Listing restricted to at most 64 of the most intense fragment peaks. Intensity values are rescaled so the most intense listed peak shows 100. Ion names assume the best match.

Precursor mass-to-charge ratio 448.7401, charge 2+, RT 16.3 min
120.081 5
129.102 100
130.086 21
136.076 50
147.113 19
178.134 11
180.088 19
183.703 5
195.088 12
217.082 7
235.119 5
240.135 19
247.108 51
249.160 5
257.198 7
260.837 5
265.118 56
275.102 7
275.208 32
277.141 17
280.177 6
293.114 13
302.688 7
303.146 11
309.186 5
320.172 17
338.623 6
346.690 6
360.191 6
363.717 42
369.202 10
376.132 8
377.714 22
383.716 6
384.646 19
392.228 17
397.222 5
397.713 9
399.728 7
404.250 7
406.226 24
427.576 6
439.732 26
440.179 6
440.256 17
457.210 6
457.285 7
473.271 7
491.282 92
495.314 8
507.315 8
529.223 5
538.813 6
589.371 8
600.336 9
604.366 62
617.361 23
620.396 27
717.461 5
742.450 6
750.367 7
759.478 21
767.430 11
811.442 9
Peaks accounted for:
mz,ion
147.113,y1 +K
275.208,y2 +K
404.250,y3 +E
491.282,y4 +S
604.366,y5 +I
302.688,y5(2+)
767.430,y6 +Y
293.114,b2 +EY
750.367,b6
129.102,y1-H2O
130.086,y1-NH3
257.198,y2-H2O
473.271,y4-H2O
275.102,b2-H2O
265.118,a2
439.732,p-H2O(2+)
136.076,imm. Y
Leading candidate: EYISEKK
Confidence: 0.99
Modified residues: none; Elemental formula: C40H65N9O14; Calculated mass: 895.4651 Da; Precursor error: +0.6 ppm; Source protein: Sin3 histone deacetylase corepressor complex component SDS3 isoform X1 (LOC113508796, A0A7E5X3A2); Organism: Trichoplusia ni; Residues whose order the peaks leave open: none

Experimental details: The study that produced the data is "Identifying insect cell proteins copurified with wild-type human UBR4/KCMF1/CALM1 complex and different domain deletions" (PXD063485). Sample species: Trichoplusia ni. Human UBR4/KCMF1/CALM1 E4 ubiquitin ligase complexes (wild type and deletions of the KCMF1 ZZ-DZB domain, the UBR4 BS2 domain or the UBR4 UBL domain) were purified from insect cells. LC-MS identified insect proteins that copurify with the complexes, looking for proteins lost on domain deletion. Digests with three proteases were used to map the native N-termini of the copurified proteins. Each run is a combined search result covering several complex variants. Sample details: strain: High Five cells; material: purified recombinant human UBR4/KCMF1/CALM1 complex with copurified insect proteins; extract: HisTrap affinity and size-exclusion purification. Proteins were subjected to digestion with trypsin. Instrument: Orbitrap Exploris 480; fragmentation: HCD.